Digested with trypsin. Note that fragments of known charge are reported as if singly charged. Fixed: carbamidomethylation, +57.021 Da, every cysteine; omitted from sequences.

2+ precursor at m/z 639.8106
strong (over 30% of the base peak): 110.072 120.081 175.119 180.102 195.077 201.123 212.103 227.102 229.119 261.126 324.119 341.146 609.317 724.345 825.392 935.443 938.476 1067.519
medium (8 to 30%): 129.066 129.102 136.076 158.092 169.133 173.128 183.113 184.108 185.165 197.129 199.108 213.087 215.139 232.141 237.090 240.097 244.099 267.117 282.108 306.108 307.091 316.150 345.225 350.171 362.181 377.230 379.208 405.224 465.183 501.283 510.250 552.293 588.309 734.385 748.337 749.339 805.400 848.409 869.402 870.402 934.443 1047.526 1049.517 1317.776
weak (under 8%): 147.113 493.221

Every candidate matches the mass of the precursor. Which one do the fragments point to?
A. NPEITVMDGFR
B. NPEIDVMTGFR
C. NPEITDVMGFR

The answer is C. The b and y ions that match come to 8 for A, 7 for B and 10 for C.

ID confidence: firm
Peaks accounted for:
y1+ 175.119
y3+ 379.208
y4+ 510.250
y5+ 609.317
y6+ 724.345
y7+ 825.392
y8+ 938.476
y9+ 1067.519
b2+ 212.103
b3+ 341.146
y1-NH3+ 158.092
y3-NH3+ 362.181
y4-NH3+ 493.221
y9-H2O+ 1049.517
b2-NH3+ 195.077
b3-NH3+ 324.119
a2+ 184.108
int IT-H2O 197.129
int PE-CO 199.108
int IT 215.139
int PE 227.102
int TDV 316.150
Imm-F 120.081